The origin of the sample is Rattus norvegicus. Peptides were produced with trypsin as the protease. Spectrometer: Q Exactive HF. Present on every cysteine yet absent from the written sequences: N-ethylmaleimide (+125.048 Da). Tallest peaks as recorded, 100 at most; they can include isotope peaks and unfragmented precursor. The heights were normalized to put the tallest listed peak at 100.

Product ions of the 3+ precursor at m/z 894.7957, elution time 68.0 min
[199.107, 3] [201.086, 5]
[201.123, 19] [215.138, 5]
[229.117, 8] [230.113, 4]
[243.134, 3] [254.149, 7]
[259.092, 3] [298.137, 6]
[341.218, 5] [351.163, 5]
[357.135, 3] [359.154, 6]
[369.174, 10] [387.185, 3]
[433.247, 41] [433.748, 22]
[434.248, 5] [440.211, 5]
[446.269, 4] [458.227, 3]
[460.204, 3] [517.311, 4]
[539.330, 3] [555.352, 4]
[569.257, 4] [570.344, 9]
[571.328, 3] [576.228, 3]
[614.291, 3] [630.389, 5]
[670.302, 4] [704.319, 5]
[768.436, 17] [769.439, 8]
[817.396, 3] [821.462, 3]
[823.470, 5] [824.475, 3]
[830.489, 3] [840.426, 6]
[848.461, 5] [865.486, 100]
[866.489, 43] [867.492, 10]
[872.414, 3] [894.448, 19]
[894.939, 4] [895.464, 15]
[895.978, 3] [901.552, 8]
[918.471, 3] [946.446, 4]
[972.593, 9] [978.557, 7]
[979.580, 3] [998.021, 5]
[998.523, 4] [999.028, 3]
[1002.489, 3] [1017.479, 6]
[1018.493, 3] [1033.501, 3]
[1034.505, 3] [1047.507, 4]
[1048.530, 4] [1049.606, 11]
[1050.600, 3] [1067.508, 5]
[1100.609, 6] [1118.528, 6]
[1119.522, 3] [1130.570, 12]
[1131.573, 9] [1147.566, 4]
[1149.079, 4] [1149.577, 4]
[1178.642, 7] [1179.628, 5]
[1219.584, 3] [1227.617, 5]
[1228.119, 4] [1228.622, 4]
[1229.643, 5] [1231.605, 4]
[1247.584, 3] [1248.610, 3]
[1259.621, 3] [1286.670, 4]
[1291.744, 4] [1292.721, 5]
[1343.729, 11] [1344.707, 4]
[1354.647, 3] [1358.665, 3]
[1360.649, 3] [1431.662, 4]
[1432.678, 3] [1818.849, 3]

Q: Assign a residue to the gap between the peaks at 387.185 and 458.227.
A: The separation is 71.042, consistent with alanine (A) at residue mass 71.037.

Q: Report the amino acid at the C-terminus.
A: Arginine, symbol R.

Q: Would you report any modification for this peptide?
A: None to report.

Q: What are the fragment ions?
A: y5 570.344, y7 768.436, y8 865.486, y8++ 433.247, y9 978.557, y10 1049.606, y11 1178.642, y12 1291.744, y15++ 848.461, y18++ 998.021, y19++ 1048.530, y23++ 1227.617, b2 229.117, b4 387.185, b5 458.227, b15++ 817.396, b3-H2O 298.137, b4-H2O 369.174, b5-H2O 440.211, b6-H2O 569.257, b7-H2O 670.302, a2 201.123, TP internal 199.107, AE internal 201.086, LE-CO internal 215.138, SAA internal 230.113, LE internal 243.134, SAAE internal 359.154, PDSFE internal 576.228, PDSFEK internal 704.319, y8++ isotope 433.748, y8++ 2nd isotope 434.248, y7 isotope 769.439, y8 isotope 866.489, y8 2nd isotope 867.492, y18++ isotope 998.523, y18++ 2nd isotope 999.028, y10 isotope 1050.600, y23++ isotope 1228.119, y23++ 2nd isotope 1228.622

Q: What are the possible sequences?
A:
1) EVSAAETPDSFEKLEALPPTPGQLR (99%)

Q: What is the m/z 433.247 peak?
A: Peak at m/z 433.247, assigned y8++: the last 8 residues (PPTPGQLR), charge 2+.

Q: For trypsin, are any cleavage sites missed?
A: 1, located after K13.

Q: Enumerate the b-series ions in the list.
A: b2, b4, b5 and b15.